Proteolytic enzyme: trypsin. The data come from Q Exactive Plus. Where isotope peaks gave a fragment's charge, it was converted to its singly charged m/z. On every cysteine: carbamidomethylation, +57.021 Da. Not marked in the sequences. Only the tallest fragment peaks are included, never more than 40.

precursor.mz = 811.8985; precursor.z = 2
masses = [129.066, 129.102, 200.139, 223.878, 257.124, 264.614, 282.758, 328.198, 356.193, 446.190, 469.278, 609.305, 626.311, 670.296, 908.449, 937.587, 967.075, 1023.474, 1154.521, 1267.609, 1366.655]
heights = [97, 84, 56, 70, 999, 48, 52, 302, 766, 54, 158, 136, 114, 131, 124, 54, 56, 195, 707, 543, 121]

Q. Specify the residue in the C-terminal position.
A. K, lysine.

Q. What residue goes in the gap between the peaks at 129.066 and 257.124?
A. The residue matching the gap of 128.058 is glutamine (Q), residue mass 128.059.

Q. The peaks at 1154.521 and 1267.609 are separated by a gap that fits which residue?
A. That is a gap of 113.088, so it matches leucine or isoleucine (L/I) (residue mass 113.084).

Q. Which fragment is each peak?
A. [(609.305, "y5+"), (908.449, "y8+"), (1023.474, "y9+"), (1154.521, "y10+"), (1267.609, "y11+"), (1366.655, "y12+"), (129.066, "b2+"), (257.124, "b3+"), (356.193, "b4+"), (469.278, "b5+"), (129.102, "y1-H2O+"), (328.198, "a4+")]

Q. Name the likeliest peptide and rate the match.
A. GAQVIMDAIDSCSKK (confidence 0.99)

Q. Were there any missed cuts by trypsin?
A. Missed after K14; count 1.

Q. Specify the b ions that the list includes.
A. b2, b3, b4 and b5.

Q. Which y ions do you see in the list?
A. y5, y8, y9, y10, y11 and y12.